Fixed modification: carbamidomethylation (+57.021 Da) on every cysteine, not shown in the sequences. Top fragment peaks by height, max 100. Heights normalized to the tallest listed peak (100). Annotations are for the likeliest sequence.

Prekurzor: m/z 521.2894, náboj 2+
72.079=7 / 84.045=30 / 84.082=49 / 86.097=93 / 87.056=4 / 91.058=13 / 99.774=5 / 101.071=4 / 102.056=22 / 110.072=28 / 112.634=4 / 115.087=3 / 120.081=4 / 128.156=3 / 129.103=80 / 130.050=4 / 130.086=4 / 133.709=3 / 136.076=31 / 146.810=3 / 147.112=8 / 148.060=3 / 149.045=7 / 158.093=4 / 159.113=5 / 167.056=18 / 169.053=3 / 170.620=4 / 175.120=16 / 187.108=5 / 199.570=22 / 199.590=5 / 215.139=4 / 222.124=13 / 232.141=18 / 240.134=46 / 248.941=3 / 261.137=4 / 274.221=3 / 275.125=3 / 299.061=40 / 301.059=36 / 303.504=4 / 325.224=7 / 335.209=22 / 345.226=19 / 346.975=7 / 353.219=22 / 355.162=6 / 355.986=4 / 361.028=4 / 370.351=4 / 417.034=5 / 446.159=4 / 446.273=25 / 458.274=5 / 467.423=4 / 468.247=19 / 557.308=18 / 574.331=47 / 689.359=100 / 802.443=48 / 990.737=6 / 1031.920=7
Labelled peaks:
175.120 y1 +R
232.141 y2 +G
345.226 y3 +I
446.273 y4 +T
574.331 y5 +Q
689.359 y6 +D
802.443 y7 +I
240.134 b2 +(pyro)-QK
353.219 b3 +I
468.247 b4 +D
158.093 y1-NH3
557.308 y5-NH3
222.124 b2-H2O
335.209 b3-H2O
84.045 a1
325.224 a3
215.139 int. TI
84.082 imm. K-NH3
86.097 imm. L/I
101.071 imm. Q
Call: (pyro)-QKIDQTIGR (confidence 0.99)
Mods: cyclisation to pyroglutamate on the N-terminus; Chemical formula: C44H76N14O15; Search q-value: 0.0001; Observed mass: 1040.564 Da

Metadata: This one is from Schistosoma mansoni. The sample: material: esophageal fragment; time: adult, 45 days after mouse infection. The peptides come from proteins digested with trypsin.